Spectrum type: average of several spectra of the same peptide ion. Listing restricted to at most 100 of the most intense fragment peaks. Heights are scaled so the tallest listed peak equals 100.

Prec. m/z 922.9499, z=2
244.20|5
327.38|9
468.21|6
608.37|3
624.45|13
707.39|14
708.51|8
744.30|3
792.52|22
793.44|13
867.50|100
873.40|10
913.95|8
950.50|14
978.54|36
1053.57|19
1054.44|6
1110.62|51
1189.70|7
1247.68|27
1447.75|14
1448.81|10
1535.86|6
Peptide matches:
#1 ANLVEAHGWPTGGSSAYK, fairly confident, 90%
Mods: none
Formula: C82H121N23O26
Theoretical neutral mass: 1843.8853 Da
Share of listed intensity explained: 90%
Ions assigned:
- y4, 468.21
- b12-H2O^2+, 608.37
- y12^2+, 624.45
- a7, 707.39
- b8, 792.52
- b8 isotope, 793.44
- y9, 867.50
- precursor-H2O^2+, 913.95
- a9, 950.50
- b9, 978.54
- y10, 1053.57
- y10 isotope, 1054.44
- y11, 1110.62
- y12, 1247.68
- y14, 1447.75
- y14 isotope, 1448.81
- b16, 1535.86

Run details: In terms of species, the sample is from Zea mays. For these spectra the fragmentation method was HCD. Fragment m/z values are accurate only to about 0.5.